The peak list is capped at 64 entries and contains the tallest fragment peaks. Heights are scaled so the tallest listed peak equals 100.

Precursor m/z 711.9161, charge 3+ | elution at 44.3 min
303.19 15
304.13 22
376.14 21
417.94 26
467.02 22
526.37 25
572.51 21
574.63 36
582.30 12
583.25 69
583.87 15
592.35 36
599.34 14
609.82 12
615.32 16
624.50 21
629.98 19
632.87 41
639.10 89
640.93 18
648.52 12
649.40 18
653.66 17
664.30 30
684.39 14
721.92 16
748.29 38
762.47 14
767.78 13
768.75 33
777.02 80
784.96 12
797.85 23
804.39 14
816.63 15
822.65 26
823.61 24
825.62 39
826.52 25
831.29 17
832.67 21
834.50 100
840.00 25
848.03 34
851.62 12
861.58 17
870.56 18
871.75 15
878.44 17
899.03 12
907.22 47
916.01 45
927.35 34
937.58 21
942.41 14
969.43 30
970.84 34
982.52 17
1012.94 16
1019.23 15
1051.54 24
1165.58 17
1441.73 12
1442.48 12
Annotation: 303.19 is y_2; 304.13 is b_2; 526.37 is y_8(2+); 582.30 is b_4; 583.25 is y_9(2+); 592.35 is y_4; 599.34 is b_10(2+); 632.87 is y_10(2+); 748.29 is y_12(2+); 777.02 is y_13(2+); 804.39 is y_6-18; 825.62 is y_14-18(2+); 834.50 is y_14(2+); 916.01 is y_15(2+); 937.58 is y_7; 969.43 is b_8; 1051.54 is y_8; 1165.58 is y_9
Sequences that fit:
* C(pyrocam)C(cam)YDGAC(cam)VNNDETC(cam)EQR - good, 90%
Modifications: cyclised carbamidomethylation on C1, carbamidomethylation on C2, carbamidomethylation on C7 and carbamidomethylation on C14; Monoisotopic mass: 2132.7292 Da; Precursor error: -1.3 ppm; Share of listed intensity explained: 39%; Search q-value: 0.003; Protein match: Complement C5 (C5, P01031); Location: 698-714; Taxon: Homo sapiens; Neutral mass: 2132.726 Da; Stretches of unproven order: C1-C2, A6-C7, D11-T13, C14-E15, Q16-R17

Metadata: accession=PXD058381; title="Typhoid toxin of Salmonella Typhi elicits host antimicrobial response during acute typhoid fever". Taxon: Homo sapiens. Experimental condition: material: blood plasma, immunodepleted of 14 abundant proteins. Protease for the digest: trypsin. Fragmentation: CID; instrument: LTQ Orbitrap Elite. Fragments were measured at unit resolution, so match them within 0.5 m/z.